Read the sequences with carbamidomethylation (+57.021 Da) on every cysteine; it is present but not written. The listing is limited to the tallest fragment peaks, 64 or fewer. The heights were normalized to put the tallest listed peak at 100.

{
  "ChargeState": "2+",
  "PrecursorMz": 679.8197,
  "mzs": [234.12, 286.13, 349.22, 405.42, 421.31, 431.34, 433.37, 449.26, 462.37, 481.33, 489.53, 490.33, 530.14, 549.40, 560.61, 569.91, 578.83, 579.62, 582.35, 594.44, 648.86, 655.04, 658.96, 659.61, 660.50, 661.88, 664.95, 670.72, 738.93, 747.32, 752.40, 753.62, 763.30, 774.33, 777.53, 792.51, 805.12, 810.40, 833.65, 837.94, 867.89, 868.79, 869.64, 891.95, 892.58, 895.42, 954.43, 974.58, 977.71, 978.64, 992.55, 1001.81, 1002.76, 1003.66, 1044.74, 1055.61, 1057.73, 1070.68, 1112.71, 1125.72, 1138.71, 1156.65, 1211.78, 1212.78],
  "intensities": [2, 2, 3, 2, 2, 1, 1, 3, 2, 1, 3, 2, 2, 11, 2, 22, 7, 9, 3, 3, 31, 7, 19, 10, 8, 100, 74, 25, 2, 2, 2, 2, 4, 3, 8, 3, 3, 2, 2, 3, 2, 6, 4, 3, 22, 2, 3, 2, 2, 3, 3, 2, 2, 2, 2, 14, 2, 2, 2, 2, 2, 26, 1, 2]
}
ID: TTTYDVESIDSK
Match probability: 0.99
Modified residues: none
Molecular formula: C57H91N13O25
Explained intensity: 31%
Bond coverage: 8 of 11
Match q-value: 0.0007
Protein match: 5' nucleotidase family protein (NWMN_0894, A0A0H3K7Y8)
Residues: 267-278
Protein's organism: Staphylococcus aureus
Observed mass: 1357.625 Da
Fragment ions:
y2: 234.12
y3: 349.22
y4: 462.37
y5: 549.40
y7: 777.53
y8: 892.58
y9: 1055.61
y10: 1156.65
y10^2: 578.83
b5: 582.35
b7: 810.40
b10: 1125.72
y10-18^2: 569.91
b4-18: 449.26
b7-18: 792.51
b9-18: 992.55
p-18^2: 670.72

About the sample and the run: Sample origin: Staphylococcus aureus subsp. aureus str. Newman. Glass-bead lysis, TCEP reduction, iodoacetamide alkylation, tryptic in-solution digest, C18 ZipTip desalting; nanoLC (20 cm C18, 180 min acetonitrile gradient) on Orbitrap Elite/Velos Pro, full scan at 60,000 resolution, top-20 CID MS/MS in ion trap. Enzyme used for proteolysis: trypsin. Expect fragment mass errors of up to 0.5 m/z.